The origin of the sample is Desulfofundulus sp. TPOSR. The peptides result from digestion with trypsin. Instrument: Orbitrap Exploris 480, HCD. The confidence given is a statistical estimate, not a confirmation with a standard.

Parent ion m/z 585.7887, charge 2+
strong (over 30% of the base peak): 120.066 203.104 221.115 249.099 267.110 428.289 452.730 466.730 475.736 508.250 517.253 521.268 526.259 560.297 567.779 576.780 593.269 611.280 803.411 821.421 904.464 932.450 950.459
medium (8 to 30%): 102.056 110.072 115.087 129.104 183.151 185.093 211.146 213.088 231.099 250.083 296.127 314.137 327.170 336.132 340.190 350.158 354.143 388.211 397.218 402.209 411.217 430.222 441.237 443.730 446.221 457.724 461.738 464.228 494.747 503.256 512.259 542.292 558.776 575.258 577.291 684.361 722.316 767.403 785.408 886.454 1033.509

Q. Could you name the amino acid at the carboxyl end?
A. Threonine, T.

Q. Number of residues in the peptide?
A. 10 residues in total.

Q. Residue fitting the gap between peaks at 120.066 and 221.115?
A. The separation is 101.049, consistent with threonine (T) at residue mass 101.048.

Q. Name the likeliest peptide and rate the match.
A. EHSKEPLETT (very strong)

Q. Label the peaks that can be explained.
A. {"120.066": "y1", "221.115": "y2", "350.158": "y3", "560.297": "y5", "904.464": "y8", "521.268": "y9²⁺", "267.110": "b2", "354.143": "b3", "611.280": "b5", "821.421": "b7", "411.217": "b7²⁺", "950.459": "b8", "475.736": "b8²⁺", "526.259": "b9²⁺", "203.104": "y2-H2O", "886.454": "y8-H2O", "443.730": "y8-H2O²⁺", "512.259": "y9-H2O²⁺", "249.099": "b2-H2O", "336.132": "b3-H2O", "464.228": "b4-H2O", "593.269": "b5-H2O", "803.411": "b7-H2O", "402.209": "b7-H2O²⁺", "932.450": "b8-H2O", "466.730": "b8-H2O²⁺", "1033.509": "b9-H2O", "517.253": "b9-H2O²⁺", "102.056": "a1", "576.780": "precursor-H2O²⁺", "183.151": "PL-CO internal", "211.146": "PL internal", "213.088": "ET-H2O internal", "231.099": "ET internal", "340.190": "EPL internal", "441.237": "PLET internal", "110.072": "immonium H"}

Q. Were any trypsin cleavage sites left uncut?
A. 1 (after K4).

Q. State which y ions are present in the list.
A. y1, y2, y3, y5, y8 and y9.

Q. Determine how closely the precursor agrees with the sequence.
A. Error +5.5 ppm vs. calculated m/z 585.7855.